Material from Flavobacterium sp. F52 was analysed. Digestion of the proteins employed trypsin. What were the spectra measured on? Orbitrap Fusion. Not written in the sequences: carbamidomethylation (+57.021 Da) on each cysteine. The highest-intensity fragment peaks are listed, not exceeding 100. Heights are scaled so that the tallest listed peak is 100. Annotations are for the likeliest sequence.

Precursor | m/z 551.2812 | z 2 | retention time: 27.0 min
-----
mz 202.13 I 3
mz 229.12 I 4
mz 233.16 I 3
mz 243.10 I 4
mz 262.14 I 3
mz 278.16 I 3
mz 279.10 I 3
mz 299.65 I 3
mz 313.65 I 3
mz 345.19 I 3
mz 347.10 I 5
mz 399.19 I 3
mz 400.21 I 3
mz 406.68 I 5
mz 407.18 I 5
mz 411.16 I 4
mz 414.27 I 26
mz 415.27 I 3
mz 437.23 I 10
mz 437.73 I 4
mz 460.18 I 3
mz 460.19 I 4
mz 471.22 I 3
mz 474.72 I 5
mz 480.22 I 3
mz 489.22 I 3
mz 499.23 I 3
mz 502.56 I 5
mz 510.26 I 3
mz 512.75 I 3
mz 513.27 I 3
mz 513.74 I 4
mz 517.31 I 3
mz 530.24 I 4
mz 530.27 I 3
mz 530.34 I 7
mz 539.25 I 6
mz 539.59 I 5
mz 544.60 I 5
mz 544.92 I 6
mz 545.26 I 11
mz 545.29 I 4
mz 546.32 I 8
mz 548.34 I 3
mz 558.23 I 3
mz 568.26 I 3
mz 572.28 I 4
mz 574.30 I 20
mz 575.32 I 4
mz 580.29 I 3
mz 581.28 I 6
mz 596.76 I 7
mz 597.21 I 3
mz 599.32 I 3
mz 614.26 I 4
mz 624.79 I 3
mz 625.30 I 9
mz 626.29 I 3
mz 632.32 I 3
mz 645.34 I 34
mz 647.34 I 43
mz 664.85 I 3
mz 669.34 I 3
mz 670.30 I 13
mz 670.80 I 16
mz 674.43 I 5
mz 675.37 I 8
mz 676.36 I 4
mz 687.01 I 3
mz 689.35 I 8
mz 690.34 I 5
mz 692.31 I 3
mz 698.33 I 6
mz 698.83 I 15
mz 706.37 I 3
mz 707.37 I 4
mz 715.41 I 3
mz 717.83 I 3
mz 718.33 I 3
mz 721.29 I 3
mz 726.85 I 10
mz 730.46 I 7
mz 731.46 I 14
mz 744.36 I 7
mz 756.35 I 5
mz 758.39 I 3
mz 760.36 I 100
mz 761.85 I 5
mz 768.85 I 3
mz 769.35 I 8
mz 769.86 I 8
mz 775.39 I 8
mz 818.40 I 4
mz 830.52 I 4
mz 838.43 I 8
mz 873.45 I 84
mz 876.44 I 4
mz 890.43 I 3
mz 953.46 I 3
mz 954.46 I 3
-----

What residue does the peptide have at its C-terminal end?
Lysine (K)

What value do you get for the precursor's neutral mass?
Using (m/z − 1.00728) × 2, the mass is 1100.548 Da.

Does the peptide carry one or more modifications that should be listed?
None to report.

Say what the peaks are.
760.36 y7 | 873.45 y8 | 645.34 y6 | 414.27 y4 | 574.30 y5 | 437.23 y8 2+ | 347.10 int(DAC) | 460.19 int(IDAC) | 229.12 b2

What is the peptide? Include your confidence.
  DIIDACPGIK | 0.99